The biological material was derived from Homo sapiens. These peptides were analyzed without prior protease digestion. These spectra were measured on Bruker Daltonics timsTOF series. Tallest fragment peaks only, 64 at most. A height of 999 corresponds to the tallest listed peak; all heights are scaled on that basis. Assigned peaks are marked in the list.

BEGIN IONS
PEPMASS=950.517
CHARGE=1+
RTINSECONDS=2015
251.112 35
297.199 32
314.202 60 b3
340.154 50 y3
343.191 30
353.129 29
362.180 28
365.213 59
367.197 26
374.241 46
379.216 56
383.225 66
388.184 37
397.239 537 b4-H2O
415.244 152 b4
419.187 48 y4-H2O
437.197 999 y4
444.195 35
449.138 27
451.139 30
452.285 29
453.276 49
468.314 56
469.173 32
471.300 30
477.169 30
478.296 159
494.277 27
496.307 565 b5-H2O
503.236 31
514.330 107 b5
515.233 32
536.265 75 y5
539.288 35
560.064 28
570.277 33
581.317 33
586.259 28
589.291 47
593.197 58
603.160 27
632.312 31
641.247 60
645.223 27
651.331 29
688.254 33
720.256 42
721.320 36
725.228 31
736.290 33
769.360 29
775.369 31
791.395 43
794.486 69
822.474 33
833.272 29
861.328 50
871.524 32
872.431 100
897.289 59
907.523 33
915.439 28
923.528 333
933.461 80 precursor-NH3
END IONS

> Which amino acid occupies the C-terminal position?
Y, tyrosine.

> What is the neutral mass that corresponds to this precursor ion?
949.510 Da, calculated as (m/z − 1.00728) × 1.

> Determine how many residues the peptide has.
9 residues.

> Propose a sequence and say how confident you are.
1. TVITVPTGY (confident)

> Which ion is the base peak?
mz=437.197; ion=y4; description=the last 4 residues (PTGY), charge 1+

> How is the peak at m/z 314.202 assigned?
The identity of the m/z 314.202 peak is b3: the first 3 residues (TVI), charge 1+.

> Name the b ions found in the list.
b3, b4 and b5.